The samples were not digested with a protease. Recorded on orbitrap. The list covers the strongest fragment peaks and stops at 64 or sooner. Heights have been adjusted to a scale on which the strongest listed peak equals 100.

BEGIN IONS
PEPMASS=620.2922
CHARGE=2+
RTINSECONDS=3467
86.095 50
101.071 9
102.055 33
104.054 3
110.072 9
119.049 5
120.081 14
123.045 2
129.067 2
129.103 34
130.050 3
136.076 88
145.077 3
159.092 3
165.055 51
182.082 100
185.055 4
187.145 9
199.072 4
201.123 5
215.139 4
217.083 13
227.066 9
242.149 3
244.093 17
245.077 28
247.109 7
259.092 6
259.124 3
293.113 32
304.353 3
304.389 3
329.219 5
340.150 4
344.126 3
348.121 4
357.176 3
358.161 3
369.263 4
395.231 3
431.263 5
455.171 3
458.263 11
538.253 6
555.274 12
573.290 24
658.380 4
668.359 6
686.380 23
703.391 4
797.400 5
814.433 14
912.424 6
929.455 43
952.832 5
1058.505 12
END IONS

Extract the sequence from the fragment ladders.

Taking the precursor at m/z 620.2922 with its charge of 2+, we get a neutral mass of 1238.570 Da.

b ions read from the N-terminal end; the starting point is a proton (1.007):
b? 329.219: +328.212 = a gap, not read here
b? 458.263: +129.044 = E
b? 573.290: +115.027 = D
b? 686.380: +113.090 = L/I
b? 814.433: +128.053 = Q
b? 929.455: +115.022 = D
b? 1058.505: +129.050 = E
The last b ion falls 163.06 short of MH+ minus water, which corresponds to Y

Partial sequence: {328.212}EDLQDEY. L = Leu or Ile.

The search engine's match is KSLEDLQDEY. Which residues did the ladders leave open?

328.212 Da is KSL, whose residues add up to 328.211.
The whole peptide comes to 1238.567 Da, against 1238.570 measured.

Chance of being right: 99%
Interpreted peaks:
m/z 182.08: y1+
m/z 136.08: imm(Y)
m/z 86.10: imm(L/I)
m/z 929.46: b8+
m/z 102.06: imm(E)
m/z 293.11: y2-H2O+
m/z 245.08: internal ED
m/z 573.29: b5+
m/z 686.38: b6+
m/z 244.09: internal QD
m/z 814.43: b7+
m/z 217.08: internal ED-CO
m/z 1058.51: b9+
m/z 555.27: b5-H2O+
m/z 458.26: b4+
m/z 101.07: imm(Q)
m/z 227.07: internal ED-H2O
m/z 668.36: b6-H2O+
m/z 201.12: internal SL
m/z 797.40: b7-NH3+
m/z 329.22: b3+
m/z 340.15: internal LED-H2O
m/z 658.38: a6+
m/z 358.16: internal LED
m/z 357.18: internal DLQ
m/z 242.15: internal LQ